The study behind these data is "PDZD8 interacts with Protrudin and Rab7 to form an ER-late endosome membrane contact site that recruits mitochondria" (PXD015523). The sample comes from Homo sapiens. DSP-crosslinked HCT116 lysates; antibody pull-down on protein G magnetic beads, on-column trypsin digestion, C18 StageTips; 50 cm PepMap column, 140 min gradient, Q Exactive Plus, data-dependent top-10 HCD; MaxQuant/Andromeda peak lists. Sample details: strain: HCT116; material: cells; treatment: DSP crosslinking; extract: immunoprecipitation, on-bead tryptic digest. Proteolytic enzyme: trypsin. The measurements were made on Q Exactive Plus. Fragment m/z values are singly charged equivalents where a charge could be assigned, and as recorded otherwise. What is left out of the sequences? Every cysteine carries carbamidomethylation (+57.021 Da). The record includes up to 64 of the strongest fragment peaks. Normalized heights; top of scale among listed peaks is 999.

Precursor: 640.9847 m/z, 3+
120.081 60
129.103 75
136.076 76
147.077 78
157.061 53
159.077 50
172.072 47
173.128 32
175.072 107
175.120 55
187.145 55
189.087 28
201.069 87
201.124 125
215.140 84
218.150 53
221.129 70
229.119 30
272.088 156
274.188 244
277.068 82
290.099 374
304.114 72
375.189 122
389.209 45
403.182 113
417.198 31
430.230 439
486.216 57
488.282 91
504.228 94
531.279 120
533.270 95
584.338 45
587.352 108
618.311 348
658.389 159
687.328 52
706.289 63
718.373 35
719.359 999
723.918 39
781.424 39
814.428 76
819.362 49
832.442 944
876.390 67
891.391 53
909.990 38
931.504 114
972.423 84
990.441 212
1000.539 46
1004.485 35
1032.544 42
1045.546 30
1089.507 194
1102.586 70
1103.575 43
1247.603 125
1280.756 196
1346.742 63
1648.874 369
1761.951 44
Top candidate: SSDITSDLGNVLTSTPN(+0.98)AK (very strong, 98%)
Modified residues: deamidation on N17; Theoretical neutral mass: 1919.9324 Da; Cleavages seen: 14 of 18; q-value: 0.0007; Order taken from the database: S6-D7, P16-N17, A18-K19
Peak assignments:
129.10,y1-H2O
147.08,a2
157.06,b2-H2O
172.07,internal GN
175.07,b2
187.15,internal IT-CO
189.09,internal TS
201.12,y2-NH3
215.14,internal IT
218.15,y2
229.12,internal DI
272.09,b3-H2O
290.10,b3
304.11,internal TSD
375.19,a4
403.18,b4
417.20,internal SDIT
430.23,y4
486.22,b5-H2O
504.23,b5
531.28,y5
618.31,y6
706.29,b7
719.36,y7
814.43,y8-H2O
832.44,y8
876.39,b9
931.50,y9
972.42,b10-H2O
990.44,b10
1045.55,y10
1089.51,b11
1102.59,y11